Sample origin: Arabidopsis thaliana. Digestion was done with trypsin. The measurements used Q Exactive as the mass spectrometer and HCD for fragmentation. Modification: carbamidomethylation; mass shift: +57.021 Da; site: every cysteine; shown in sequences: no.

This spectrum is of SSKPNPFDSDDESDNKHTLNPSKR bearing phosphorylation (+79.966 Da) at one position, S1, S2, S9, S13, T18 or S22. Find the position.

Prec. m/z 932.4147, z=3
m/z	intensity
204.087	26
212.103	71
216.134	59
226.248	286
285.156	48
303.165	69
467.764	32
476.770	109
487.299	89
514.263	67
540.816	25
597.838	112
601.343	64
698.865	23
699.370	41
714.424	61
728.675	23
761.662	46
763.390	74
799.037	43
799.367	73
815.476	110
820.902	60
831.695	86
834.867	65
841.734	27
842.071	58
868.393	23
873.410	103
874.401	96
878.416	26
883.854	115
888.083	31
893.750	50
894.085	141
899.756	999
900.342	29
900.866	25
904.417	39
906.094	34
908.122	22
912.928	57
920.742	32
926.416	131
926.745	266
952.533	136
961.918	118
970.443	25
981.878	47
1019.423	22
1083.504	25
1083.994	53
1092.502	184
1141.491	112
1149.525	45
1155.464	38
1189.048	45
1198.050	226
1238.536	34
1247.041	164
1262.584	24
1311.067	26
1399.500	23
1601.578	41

Modified at S9: SSKPNPFDS(ph)DDESDNKHTLNPSKR. Agreement with y13^2 at 763.390, y14^2 at 820.902 and y15^2 at 878.416 is found for S9 but not for S13. The evidence from y16^2 at 961.918, y19^2 at 1141.491 and y21^2 at 1247.041 fits S9 and not S2. Ion(s) y16^2 at 961.918, y19^2 at 1141.491 and y21^2 at 1247.041: match for S9, no match for S1.

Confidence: 0.99
Explained peaks:
899.756 precursor-H3PO4^3
926.745 precursor-NH3^3
1198.050 y21-H3PO4^2
1092.502 y19-H3PO4^2
1247.041 y21^2
952.533 y8
926.416 precursor-H2O^3
961.918 y16^2
597.838 y10^2
1141.491 y19^2
815.476 y7
476.770 y8^2
873.410 b8
487.299 y4
831.695 y21^3
763.390 y13^2
212.103 internal-PN
303.165 b3
514.263 b5
601.343 y5
714.424 y6
820.902 y14^2
216.134 internal-SK
912.928 y16-H3PO4^2
285.156 b3-H2O
981.878 b17-H2O^2
1149.525 y20-H3PO4^2
1601.578 b14
1238.536 y21-NH3^2
467.764 y8-H2O^2
1311.067 b23^2
878.416 y15^2
970.443 y17-H3PO4^2
540.816 y9^2
698.865 y12^2
1399.500 b12
1019.423 y17^2